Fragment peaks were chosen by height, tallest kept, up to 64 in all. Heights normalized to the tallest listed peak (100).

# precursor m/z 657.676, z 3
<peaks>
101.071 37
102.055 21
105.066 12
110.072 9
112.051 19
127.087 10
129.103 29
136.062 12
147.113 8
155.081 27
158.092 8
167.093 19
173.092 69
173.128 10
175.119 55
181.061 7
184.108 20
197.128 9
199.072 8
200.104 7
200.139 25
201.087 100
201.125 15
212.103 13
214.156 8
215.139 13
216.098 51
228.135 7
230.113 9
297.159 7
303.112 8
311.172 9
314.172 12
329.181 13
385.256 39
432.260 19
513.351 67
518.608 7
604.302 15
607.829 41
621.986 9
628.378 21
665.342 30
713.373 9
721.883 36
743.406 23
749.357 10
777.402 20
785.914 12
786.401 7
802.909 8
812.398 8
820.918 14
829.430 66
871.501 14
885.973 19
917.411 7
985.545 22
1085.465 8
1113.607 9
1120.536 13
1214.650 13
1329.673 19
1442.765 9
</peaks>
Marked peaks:
175.119: y1
385.256: y3
513.351: y4
628.378: y5
743.406: y6
871.501: y7
985.545: y8
1113.607: y9
1214.650: y10
607.829: y10++
1329.673: y11
665.342: y11++
1442.765: y12
721.883: y12++
785.914: y13++
829.430: y14++
885.973: y15++
201.087: b2
314.172: b3
158.092: y1-NH3
713.373: y12-NH3++
777.402: y13-NH3++
820.918: y14-NH3++
173.092: a2
173.128: internal-IS-CO
201.125: internal-IS
212.103: internal-TQ-H2O
216.098: internal-SQ
230.113: internal-TQ
311.172: internal-ISQ-H2O
329.181: internal-ISQ
101.071: Imm-Q
102.055: Imm-E
ID: AEISQIDTQNKDDKPLR, probability 99%
Elemental formula: C82H139N25O31
Theoretical neutral mass: 1970.0069 Da

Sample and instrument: The material is from Methylomonas sp. Experimental condition: strain: DH-1; material: cells; medium: nitrate mineral salts medium with 20% methane. Proteins were subjected to digestion with trypsin. Which instrument and fragmentation? Q Exactive Plus and HCD.